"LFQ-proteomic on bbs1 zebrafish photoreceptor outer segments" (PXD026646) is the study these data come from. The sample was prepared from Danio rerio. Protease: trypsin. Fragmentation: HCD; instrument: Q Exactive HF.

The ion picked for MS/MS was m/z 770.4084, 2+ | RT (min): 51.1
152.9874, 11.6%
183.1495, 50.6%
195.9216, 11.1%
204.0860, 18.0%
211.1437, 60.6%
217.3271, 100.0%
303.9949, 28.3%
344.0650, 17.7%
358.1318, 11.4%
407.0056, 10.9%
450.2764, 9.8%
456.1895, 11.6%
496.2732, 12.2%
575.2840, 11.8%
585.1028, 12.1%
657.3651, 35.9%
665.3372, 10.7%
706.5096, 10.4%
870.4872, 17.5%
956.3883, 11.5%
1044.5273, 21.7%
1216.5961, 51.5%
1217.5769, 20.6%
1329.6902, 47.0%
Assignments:
| m/z | ion |
|---|---|
| 657.37 | y6 |
| 870.49 | y8 |
| 1044.53 | y10 |
| 1216.60 | y12 |
| 1329.69 | y13 |
| 665.34 | y13^2 |
| 211.14 | b2 |
| 496.27 | b5 |
| 183.15 | a2 |
Top candidate: PIIGDSSVNPASVQR
Certainty: good, 85%
Explained intensity: 51%
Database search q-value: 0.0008
Source protein: 2-oxoadipate dehydrogenase complex component E1 (dhtkd1, Q5PRA2)
Residues: 791-805
Neutral mass: 1538.802 Da
Residues the ladder does not order: P1-I2, G4-D5, V8-N9, P10-R15